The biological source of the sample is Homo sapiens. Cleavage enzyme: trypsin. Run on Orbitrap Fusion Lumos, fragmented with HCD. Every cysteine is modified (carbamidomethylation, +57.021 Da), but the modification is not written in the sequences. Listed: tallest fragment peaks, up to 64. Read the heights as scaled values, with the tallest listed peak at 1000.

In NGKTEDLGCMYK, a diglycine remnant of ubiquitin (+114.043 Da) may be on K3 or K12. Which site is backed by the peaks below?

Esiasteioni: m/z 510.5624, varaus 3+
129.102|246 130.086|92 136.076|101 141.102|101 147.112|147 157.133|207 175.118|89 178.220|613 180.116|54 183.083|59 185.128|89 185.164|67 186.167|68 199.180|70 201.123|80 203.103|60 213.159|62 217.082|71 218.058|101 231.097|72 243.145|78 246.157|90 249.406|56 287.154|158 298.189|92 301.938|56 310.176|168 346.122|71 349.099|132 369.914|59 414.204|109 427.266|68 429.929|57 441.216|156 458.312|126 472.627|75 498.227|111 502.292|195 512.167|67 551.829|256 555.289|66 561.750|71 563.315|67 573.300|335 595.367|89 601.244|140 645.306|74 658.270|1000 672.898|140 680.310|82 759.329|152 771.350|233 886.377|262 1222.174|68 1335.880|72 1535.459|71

ion(s): y5 at 658.270, y6 at 771.350 and y7 at 886.377 | fits: K3 | does not fit: K12. site: K3 | peptide: NGK(+114.04)TEDLGCMYK.

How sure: secure
Assigned peaks:
129.102	y1-H2O
130.086	y1-NH3
136.076	imm(Y)
147.112	y1
310.176	y2
346.122	internal TED
349.099	internal GCM
414.204	b3
441.216	y3
498.227	b4-NH3
601.244	y4
658.270	y5
759.329	b6
771.350	y6
886.377	y7